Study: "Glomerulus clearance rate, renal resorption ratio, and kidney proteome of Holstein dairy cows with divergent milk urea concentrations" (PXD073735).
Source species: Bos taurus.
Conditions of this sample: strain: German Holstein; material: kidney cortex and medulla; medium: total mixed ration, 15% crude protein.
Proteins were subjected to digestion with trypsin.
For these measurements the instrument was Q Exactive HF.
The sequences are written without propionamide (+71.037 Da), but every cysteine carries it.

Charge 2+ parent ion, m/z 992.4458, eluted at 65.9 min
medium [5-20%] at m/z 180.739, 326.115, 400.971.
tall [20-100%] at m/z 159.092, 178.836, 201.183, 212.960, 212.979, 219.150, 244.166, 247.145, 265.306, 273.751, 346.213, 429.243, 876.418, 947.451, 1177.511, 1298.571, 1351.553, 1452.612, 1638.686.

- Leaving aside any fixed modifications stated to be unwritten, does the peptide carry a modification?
  The answer is no.

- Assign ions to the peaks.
  244.166 -> y2+ | 876.418 -> y8+ | 947.451 -> y9+ | 1177.511 -> y11+ | 1351.553 -> y12+ | 1452.612 -> y13+ | 1638.686 -> y14+ | 247.145 -> b2+ | 346.213 -> b3+ | 219.150 -> a2+ | 159.092 -> W immonium

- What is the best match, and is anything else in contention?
  VFVWTCDDASGNTWSPK
Estimated confidence: secure
Other contenders: n/a